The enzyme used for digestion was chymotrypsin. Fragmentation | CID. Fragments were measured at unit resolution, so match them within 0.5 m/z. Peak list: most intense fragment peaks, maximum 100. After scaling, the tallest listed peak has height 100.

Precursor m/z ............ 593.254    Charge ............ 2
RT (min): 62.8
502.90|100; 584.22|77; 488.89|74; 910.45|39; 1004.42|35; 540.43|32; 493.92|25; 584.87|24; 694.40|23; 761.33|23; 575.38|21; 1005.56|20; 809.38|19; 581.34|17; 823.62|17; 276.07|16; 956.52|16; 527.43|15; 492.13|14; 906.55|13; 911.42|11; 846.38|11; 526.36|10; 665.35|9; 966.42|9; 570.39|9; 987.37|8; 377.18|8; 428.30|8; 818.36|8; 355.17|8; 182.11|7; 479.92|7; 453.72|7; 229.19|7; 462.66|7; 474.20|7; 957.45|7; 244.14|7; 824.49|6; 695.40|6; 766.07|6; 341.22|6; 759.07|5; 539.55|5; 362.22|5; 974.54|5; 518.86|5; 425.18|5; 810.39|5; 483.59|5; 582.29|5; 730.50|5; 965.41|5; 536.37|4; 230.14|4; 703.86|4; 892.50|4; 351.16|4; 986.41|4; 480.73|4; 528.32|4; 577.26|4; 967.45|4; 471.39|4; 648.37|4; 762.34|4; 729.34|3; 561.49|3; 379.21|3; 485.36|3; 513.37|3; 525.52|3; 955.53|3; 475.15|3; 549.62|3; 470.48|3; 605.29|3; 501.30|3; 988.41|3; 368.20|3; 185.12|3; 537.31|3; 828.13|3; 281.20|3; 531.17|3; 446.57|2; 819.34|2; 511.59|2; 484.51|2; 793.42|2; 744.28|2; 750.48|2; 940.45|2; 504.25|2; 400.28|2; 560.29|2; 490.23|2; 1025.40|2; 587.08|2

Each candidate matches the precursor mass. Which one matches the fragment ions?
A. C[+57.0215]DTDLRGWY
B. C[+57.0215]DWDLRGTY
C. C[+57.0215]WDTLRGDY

Choose A, C[+57.0215]DTDLRGWY. How many b and y ions does each candidate match? 17 for A, 10 for B and 6 for C.

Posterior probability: 99%
Peak labels: 182.11 (y(1)), 276.07 (b(2)), 368.20 (y(2)), 377.18 (b(3)), 425.18 (y(3)), 474.20 (b(4)-H2O), 492.13 (b(4)), 502.90 (b(8)^2+), 581.34 (y(4)), 582.29 (y(4) iso1), 584.22 (p-H2O^2+), 605.29 (b(5)), 694.40 (y(5)), 695.40 (y(5) iso1), 744.28 (b(6)-NH3), 761.33 (b(6)), 762.34 (b(6) iso1), 809.38 (y(6)), 810.39 (y(6) iso1), 818.36 (b(7)), 819.34 (b(7) iso1), 892.50 (y(7)-H2O), 910.45 (y(7)), 911.42 (y(7) iso1), 986.41 (b(8)-H2O), 987.37 (b(8)-NH3), 988.41 (b(8)-NH3 iso1), 1004.42 (b(8)), 1005.56 (b(8) iso1), 1025.40 (y(8))